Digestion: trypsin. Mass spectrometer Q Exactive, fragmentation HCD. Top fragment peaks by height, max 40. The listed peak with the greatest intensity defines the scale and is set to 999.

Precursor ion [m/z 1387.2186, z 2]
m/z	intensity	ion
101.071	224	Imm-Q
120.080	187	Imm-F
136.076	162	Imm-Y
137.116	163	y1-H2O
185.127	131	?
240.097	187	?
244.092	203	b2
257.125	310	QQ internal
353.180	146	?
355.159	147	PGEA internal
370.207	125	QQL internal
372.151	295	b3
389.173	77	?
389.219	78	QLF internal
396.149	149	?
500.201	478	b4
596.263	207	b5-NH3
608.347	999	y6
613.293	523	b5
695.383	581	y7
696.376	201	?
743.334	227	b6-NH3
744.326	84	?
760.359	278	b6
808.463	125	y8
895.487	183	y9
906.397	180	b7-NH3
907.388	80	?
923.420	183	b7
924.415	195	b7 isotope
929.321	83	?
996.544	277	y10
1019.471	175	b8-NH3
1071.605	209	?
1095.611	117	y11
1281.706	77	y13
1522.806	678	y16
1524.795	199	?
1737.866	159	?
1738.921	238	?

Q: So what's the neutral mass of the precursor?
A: Subtract 1.00728 from the m/z and multiply the result by 2: 2772.423 Da.

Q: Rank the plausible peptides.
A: NEQQLFYISQPGSSVVTSLSPGEAVK[+8.0142]
Assignment confidence: 90%

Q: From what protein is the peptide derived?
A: Double-strand break repair protein MRE11 (MRE11, P49959), residues 256 to 281.

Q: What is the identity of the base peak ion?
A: Ion y6 is the peak at m/z 608.347: the last 6 residues (PGEAVK), charge 1+.

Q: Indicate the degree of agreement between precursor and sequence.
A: The computed m/z is 1387.2103; the error is therefore +6.0 ppm.

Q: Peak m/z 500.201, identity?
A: Peak at m/z 500.201, assigned b4: the first 4 residues (NEQQ), charge 1+.